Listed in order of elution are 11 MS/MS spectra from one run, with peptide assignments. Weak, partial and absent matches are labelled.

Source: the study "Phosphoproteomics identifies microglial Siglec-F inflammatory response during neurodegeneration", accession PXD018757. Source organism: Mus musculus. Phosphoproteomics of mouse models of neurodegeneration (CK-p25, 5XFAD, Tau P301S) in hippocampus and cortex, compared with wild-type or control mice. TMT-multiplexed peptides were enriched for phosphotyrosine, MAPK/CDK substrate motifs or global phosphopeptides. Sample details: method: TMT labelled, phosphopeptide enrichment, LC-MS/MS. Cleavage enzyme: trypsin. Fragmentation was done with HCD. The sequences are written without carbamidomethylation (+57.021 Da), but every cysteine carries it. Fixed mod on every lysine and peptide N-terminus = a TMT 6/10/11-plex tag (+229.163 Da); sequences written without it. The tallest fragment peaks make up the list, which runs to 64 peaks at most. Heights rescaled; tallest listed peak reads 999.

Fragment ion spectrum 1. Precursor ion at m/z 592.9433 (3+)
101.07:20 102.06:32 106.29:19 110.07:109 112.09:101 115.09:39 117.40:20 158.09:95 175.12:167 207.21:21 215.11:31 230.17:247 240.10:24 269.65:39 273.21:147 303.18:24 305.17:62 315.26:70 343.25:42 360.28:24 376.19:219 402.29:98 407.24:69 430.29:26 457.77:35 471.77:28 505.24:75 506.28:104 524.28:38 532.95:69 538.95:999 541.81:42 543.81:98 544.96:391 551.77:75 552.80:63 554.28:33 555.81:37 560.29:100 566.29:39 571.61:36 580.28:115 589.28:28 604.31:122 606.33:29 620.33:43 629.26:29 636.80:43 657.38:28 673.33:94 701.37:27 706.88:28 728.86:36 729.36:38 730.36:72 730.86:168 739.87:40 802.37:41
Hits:
1. LSM[+15.9949]GSRES[+79.9663]VEGSGR: 0.90
2. LSM[+15.9949]GS[+79.9663]RESVEGSGR: 0.10
The doubt is over which residue is modified.
Mass error: +0.3 ppm
Interpreted peaks (first sequence): {"imm(E)": 102.06, "imm(R-NH3)": 112.09, "y1-NH3": 158.09, "y1": 175.12, "y2-NH3": 215.11, "intact tag": 230.17, "a1": 315.26, "b1": 343.25, "y4": 376.19, "a2": 402.29, "b2": 430.29, "y5": 505.24, "y11-H3PO4^2": 551.77, "prec-H3PO4^3": 560.29, "prec-CH4SO^3": 571.61, "y6": 604.31, "b9^2": 636.80, "b5-CH4SO": 657.38, "y7-H3PO4": 673.33, "y8-H3PO4": 802.37}

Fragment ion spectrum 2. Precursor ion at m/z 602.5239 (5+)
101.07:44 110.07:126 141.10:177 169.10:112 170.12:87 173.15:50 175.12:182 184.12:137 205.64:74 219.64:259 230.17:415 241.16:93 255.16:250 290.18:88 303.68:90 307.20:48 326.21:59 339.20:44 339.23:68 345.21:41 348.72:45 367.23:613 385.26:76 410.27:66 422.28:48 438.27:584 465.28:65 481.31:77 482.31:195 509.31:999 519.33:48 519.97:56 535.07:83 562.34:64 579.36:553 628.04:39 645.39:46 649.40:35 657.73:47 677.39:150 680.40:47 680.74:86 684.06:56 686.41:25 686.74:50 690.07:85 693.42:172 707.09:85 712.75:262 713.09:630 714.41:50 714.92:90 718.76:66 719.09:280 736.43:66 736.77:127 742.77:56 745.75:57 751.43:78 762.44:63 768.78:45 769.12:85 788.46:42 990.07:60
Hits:
1. HAAPAPSAKS[+79.9663]S[+79.9663]PSKHQPPPIR: 0.75
2. HAAPAPS[+79.9663]AKSS[+79.9663]PSKHQPPPIR: 0.15
The doubt is over which residue is modified.
Interpreted peaks (first sequence): {"imm(Q)": 101.07, "imm(H)": 110.07, "internal-AP-CO": 141.10, "internal-AP": 169.10, "y1": 175.12, "b1^2": 184.12, "b2^2": 219.64, "intact tag": 230.17, "b3^2": 255.16, "y5^2": 290.18, "b4^2": 303.68, "b5^2": 339.20, "a1": 339.23, "b1": 367.23, "y3": 385.26, "a2": 410.27, "b2": 438.27, "y4-NH3": 465.28, "a3": 481.31, "y4": 482.31, "b3": 509.31, "y5-NH3": 562.34, "y5": 579.36, "b9^2": 645.39, "a5": 649.40, "b5": 677.39, "y10^2": 693.42}

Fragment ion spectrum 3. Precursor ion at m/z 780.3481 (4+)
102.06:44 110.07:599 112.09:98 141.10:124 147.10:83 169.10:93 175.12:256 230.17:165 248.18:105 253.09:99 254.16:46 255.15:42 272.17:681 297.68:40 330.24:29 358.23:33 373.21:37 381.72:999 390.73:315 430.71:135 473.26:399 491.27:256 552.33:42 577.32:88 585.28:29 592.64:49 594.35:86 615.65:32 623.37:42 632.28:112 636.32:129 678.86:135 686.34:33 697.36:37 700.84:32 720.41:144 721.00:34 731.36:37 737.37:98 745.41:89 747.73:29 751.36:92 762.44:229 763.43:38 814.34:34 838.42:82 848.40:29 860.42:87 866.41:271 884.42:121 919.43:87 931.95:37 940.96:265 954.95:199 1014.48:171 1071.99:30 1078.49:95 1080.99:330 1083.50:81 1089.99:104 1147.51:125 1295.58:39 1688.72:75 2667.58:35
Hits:
1. GADYTEPDS[+79.9663]PREPPGGAHDPAPRS[+79.9663]PR: 0.99
Mass error: +2.8 ppm
Interpreted peaks: {"imm(E)": 102.06, "imm(H)": 110.07, "imm(R-NH3)": 112.09, "internal-PA-CO": 141.10, "internal-PA": 169.10, "y1": 175.12, "intact tag": 230.17, "internal-HD": 253.09, "y2-H2O": 254.16, "y2-NH3": 255.15, "y2": 272.17, "y5-H3PO4^2": 297.68, "a2": 330.24, "b2": 358.23, "y7-H3PO4^2": 381.72, "y7^2": 430.71, "b3": 473.26, "y5-H3PO4": 594.35, "b4": 636.32, "y14-H3PO4^2": 697.36, "b11-H3PO4^2": 700.84, "b5": 737.37, "y7-H3PO4": 762.44, "b12^2": 814.34, "a6": 838.42, "b6-H2O": 848.40, "y7": 860.42, "b6": 866.41, "b16-H3PO4^2": 919.43, "b17-H3PO4^2": 954.95, "b8": 1078.49, "b19-H3PO4^2": 1080.99, "b9-H3PO4": 1147.51}

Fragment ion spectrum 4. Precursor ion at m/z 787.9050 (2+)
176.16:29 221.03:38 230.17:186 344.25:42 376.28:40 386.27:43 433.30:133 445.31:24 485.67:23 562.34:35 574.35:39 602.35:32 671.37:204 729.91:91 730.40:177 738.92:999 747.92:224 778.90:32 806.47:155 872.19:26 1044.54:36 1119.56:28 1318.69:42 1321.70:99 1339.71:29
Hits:
1. RSES[+79.9663]PFEGK: 0.99
Mass error: +3.0 ppm
Interpreted peaks: {"intact tag": 230.17, "y1": 376.28, "b1": 386.27, "y2": 433.30, "a2": 445.31, "y3": 562.34, "a3": 574.35, "b3": 602.35, "b4-H3PO4": 671.37, "prec-H3PO4^2": 738.92, "prec-H2O^2": 778.90, "y5": 806.47, "b7-H3PO4": 1044.54}

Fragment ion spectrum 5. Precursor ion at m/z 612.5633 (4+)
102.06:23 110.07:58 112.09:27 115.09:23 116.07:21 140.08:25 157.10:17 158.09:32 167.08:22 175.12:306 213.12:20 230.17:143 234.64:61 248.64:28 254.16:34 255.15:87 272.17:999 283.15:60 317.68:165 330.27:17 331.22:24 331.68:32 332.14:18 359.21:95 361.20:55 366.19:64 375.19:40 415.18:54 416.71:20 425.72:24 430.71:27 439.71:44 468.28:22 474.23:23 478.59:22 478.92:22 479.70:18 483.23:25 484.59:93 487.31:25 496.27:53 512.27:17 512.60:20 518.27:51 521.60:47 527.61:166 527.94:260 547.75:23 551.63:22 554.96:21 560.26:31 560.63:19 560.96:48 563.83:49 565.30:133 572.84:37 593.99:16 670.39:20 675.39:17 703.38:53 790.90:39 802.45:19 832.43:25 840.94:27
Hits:
1. EHS[+79.9663]PSESEKEVVIADPR: 0.99
Mass error: +3.8 ppm
Interpreted peaks: {"imm(E)": 102.06, "imm(H)": 110.07, "imm(R-NH3)": 112.09, "y1-NH3": 158.09, "y1": 175.12, "intact tag": 230.17, "b2^2": 248.64, "y2-H2O": 254.16, "y2-NH3": 255.15, "y2": 272.17, "b3-H3PO4^2": 283.15, "a1": 331.22, "b4-H3PO4^2": 331.68, "b3^2": 332.14, "b1": 359.21, "b5-H3PO4^2": 375.19, "b5-H2O^2": 415.18, "b6-H3PO4^2": 439.71, "a2": 468.28, "b6-H2O^2": 479.70, "b7-H3PO4^2": 483.23, "internal-EK": 487.31, "b2": 496.27, "b8-H3PO4^2": 547.75, "b10^3": 560.26, "b3-H3PO4": 565.30, "y6": 670.39, "internal-ESEK": 703.38, "b10-H3PO4^2": 790.90}

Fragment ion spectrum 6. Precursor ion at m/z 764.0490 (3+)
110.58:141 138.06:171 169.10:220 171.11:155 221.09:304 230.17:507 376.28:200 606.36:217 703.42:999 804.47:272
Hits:
1. SSSSSSSGVGS[+79.9663]PAVTPTEK: 0.15
2. SSSSSS[+79.9663]SGVGSPAVTPTEK: 0.05
3. SSSS[+79.9663]SSSGVGSPAVTPTEK: 0.05
4. SSSSS[+79.9663]SSGVGSPAVTPTEK: 0.05
The doubt is over which residue is modified.
Interpreted peaks (first sequence): {"internal-PA": 169.10, "internal-AV": 171.11, "intact tag": 230.17, "y1": 376.28, "y3": 606.36, "y4": 703.42, "y5": 804.47}

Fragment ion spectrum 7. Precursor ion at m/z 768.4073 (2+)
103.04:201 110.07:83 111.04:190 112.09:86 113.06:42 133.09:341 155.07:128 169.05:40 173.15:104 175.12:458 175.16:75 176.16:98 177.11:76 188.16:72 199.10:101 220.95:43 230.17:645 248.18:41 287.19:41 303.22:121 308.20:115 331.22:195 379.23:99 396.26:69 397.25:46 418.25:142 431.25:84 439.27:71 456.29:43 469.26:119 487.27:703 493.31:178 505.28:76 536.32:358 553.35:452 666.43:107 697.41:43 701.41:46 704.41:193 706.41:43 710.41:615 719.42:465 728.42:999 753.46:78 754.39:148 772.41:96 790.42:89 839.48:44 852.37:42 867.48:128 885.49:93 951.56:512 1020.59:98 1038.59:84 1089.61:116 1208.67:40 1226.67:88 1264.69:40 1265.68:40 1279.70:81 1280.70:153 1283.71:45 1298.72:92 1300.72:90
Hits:
1. TSS[+79.9663]PTSLPPLAR: 0.98
Mass error: +2.7 ppm
Interpreted peaks: {"imm(R-NH3)": 112.09, "y1": 175.12, "intact tag": 230.17, "a1": 303.22, "internal-LPP": 308.20, "b1": 331.22, "internal-PPLA": 379.23, "b2": 418.25, "y4-NH3": 439.27, "y4": 456.29, "b3-H3PO4": 487.27, "y5-NH3": 536.32, "y5": 553.35, "y6": 666.43, "prec-H3PO4^2": 719.42, "y7": 753.46, "b6-H3PO4": 772.41, "b6-H2O": 852.37, "b7-H3PO4": 885.49, "y9": 951.56, "y10-H3PO4": 1020.59}

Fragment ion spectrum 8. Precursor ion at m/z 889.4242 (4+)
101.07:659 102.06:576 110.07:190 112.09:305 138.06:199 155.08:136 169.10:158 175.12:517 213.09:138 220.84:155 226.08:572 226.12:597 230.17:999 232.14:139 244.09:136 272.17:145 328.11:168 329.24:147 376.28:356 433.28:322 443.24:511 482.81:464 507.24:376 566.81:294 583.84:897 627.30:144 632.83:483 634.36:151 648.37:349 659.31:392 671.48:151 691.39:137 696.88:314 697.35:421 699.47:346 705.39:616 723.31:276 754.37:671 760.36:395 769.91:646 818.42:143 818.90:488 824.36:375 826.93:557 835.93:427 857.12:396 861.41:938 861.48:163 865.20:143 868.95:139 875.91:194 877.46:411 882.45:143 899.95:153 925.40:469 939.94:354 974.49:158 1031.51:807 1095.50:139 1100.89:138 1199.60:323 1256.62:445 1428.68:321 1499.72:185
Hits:
1. VTRLPS[+79.9663]VSDENENQLAGDGPAGLTTSEGAM[+15.9949]GR: 0.95
Mass error: +3.3 ppm
Interpreted peaks: {"imm(Q)": 101.07, "imm(E)": 102.06, "imm(R-NH3)": 112.09, "internal-GP": 155.08, "internal-PA": 169.10, "y1": 175.12, "internal-EN-H2O": 226.08, "internal-GPA": 226.12, "intact tag": 230.17, "y2": 232.14, "internal-EN": 244.09, "b1": 329.24, "b6-H3PO4^2": 433.28, "y5-CH4SO": 443.24, "b7-H3PO4^2": 482.81, "y5": 507.24, "b9-H3PO4^2": 583.84, "b9^2": 632.83, "b10-H3PO4^2": 648.37, "y7-CH4SO": 659.31, "a4": 671.48, "b10^2": 697.35, "b4": 699.47, "b11-H3PO4^2": 705.39, "y7": 723.31, "b11^2": 754.37, "y8-CH4SO": 760.36, "b12-H3PO4^2": 769.91, "b12^2": 818.90, "y8": 824.36, "b13-H3PO4^2": 826.93, "y9-CH4SO": 861.41, "b13^2": 875.91, "y9": 925.40, "b14^2": 939.94, "y10-CH4SO": 974.49, "y11-CH4SO": 1031.51, "y11": 1095.50, "y13-CH4SO": 1199.60, "y14-CH4SO": 1256.62, "y16-CH4SO": 1428.68, "y17-CH4SO": 1499.72}

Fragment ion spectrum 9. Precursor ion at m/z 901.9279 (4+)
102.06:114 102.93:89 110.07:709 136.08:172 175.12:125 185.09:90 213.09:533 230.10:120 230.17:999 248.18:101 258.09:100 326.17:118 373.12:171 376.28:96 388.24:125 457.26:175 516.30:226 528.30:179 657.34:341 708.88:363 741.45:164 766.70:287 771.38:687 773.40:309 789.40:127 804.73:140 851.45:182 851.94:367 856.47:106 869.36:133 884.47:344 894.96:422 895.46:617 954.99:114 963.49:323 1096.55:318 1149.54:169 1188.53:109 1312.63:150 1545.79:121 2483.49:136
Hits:
1. SAS[+79.9663]AENIPDLPCDHSGVEGAAGELCPERK: 0.95
Mass error: +2.3 ppm
Interpreted peaks: {"imm(E)": 102.06, "imm(H)": 110.07, "internal-PD-CO": 185.09, "internal-PD": 213.09, "internal-PC-CO": 230.10, "intact tag": 230.17, "internal-PC": 258.09, "internal-IPD": 326.17, "internal-PCD": 373.12, "y1": 376.28, "b2": 388.24, "b3-H3PO4": 457.26, "y6^2": 516.30, "b4-H3PO4": 528.30, "b5-H3PO4": 657.34, "y11^2": 708.88, "y4-NH3": 741.45, "y19^3": 766.70, "b6-H3PO4": 771.38, "y12^2": 773.40, "y14^2": 851.45, "y14^2+i": 851.94, "b6": 869.36, "b7-H3PO4": 884.47, "y15^2": 894.96, "y15^2+i": 895.46, "y16^2": 963.49, "b9-H3PO4": 1096.55, "y19^2": 1149.54, "y12": 1545.79}

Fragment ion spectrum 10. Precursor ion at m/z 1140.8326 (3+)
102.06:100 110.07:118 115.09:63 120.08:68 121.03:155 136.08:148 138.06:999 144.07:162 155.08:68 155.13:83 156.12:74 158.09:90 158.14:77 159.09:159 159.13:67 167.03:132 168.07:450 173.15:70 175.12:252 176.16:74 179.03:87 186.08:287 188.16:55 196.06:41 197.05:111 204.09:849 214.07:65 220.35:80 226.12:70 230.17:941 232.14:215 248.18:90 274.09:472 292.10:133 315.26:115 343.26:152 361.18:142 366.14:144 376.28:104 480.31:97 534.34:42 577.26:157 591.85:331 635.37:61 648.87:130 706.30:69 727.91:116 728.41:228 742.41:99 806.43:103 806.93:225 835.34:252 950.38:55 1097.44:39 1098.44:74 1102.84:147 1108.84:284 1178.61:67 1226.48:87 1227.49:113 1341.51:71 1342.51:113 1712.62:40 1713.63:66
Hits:
1. LHKTEDGGWEWS[+79.9663]DDEFDEESEEGR: 0.99
Mass error: +7.3 ppm
Interpreted peaks: {"imm(E)": 102.06, "imm(H)": 110.07, "imm(F)": 120.08, "y1-NH3": 158.09, "imm(W)": 159.09, "y1": 175.12, "intact tag": 230.17, "y2": 232.14, "a1": 315.26, "b1": 343.26, "y3": 361.18, "b2": 480.31, "b5^2": 534.34, "y5": 577.26, "b6^2": 591.85, "b8^2": 648.87, "y6": 706.30, "b10^2": 806.43, "y7": 835.34, "y8": 950.38, "y9": 1097.44, "y10": 1226.48, "y10+i": 1227.49, "y11": 1341.51, "y11+i": 1342.51}

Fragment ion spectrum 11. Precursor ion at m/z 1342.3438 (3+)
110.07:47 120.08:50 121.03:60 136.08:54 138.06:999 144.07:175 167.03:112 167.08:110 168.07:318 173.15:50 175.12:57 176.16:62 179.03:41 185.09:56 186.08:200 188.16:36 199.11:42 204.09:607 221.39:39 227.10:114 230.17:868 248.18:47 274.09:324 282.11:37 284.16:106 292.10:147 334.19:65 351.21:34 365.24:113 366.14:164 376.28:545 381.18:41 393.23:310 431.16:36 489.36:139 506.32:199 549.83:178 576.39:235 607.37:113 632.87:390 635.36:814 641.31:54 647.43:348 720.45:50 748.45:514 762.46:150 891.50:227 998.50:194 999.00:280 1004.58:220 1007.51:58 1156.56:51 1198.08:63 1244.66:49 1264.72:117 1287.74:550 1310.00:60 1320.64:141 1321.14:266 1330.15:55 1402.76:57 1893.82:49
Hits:
1. YLELPPRPS[+79.9663]PESSESDWETLDPSVLEDASLK: 0.85
Mass error: +11.1 ppm
Interpreted peaks: {"imm(Y)": 136.08, "internal-PS-H2O": 167.08, "internal-PS": 185.09, "internal-PE-CO": 199.11, "internal-PE": 227.10, "intact tag": 230.17, "internal-PSV": 284.16, "internal-PPR": 351.21, "a1": 365.24, "y1": 376.28, "b1": 393.23, "y2": 489.36, "b2": 506.32, "b7^2": 549.83, "y3": 576.39, "a3": 607.37, "b9-H3PO4^2": 632.87, "b3": 635.36, "internal-PSVLED": 641.31, "y4": 647.43, "a4": 720.45, "b4": 748.45, "y5": 762.46, "y6": 891.50, "b16-H3PO4^2": 998.50, "b16-H3PO4^2+i": 999.00, "y7": 1004.58, "b9-H3PO4": 1264.72, "y10": 1287.74, "b21-H3PO4^2": 1320.64, "b21-H3PO4^2+i": 1321.14, "y11": 1402.76}